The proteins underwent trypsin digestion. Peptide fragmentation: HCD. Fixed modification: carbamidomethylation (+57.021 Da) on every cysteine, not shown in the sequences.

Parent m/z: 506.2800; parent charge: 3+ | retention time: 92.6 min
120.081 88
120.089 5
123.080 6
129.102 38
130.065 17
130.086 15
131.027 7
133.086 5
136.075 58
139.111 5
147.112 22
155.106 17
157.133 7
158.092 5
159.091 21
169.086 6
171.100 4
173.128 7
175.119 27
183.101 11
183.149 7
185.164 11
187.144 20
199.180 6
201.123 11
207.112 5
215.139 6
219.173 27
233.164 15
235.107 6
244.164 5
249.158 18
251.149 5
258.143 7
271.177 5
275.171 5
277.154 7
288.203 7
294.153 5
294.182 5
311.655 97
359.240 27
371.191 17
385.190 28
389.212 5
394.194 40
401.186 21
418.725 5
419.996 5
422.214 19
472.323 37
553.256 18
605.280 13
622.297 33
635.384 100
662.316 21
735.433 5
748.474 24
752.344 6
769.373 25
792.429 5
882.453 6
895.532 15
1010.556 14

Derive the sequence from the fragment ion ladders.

The neutral mass calculated from the precursor m/z 506.2800 and charge 3+ is 1515.818 Da.

y series (read from the C-terminus; start 19.018, water plus a proton):
y1 175.119: +156.101 = R
y2 288.203: +113.084 = L/I
y3 359.240: +71.037 = A
y4 472.323: +113.083 = L/I
y5 635.384: +163.061 = Y
y6 748.474: +113.090 = L/I
y7 895.532: +147.058 = F
y8 1010.556: +115.024 = D
The gap from the last y ion to the whole peptide (MH+) is 506.27, which corresponds to a gap, left open

Take a proton (1.007) as the start and read the b series from the N-terminus:
b 394.194: +393.187 = a gap, left open
b 622.297: +228.103 = possibly D + L/I, or E + V, or M + P, or N + N
b 769.373: +147.076 = F
b 882.453: +113.080 = L/I

Joining the ladders at b 394.194 and y 1010.556: 113.08 = L/I

Sequence with mass gaps: <393.187>LDFLYLALR. L stands for leucine or isoleucine, which have the same mass.

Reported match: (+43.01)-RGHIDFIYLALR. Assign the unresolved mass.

(+43.01)-RGH weighs 393.187, for the gap of 393.187.
Calculated mass 1515.831 Da; observed 1515.818 Da.

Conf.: 90%
Assigned peaks:
| m/z | ion |
|---|---|
| 120.081 | immonium F |
| 136.075 | immonium Y |
| 158.092 | y1-NH3 |
| 175.119 | y1 |
| 249.158 | internal IY-CO |
| 251.149 | internal HI |
| 271.177 | y2-NH3 |
| 277.154 | internal IY |
| 288.203 | y2 |
| 311.655 | b5²⁺ |
| 359.240 | y3 |
| 385.190 | b6²⁺ |
| 394.194 | b3 |
| 472.323 | y4 |
| 605.280 | b5-NH3 |
| 622.297 | b5 |
| 635.384 | y5 |
| 748.474 | y6 |
| 752.344 | b6-NH3 |
| 769.373 | b6 |
| 882.453 | b7 |
| 895.532 | y7 |
| 1010.556 | y8 |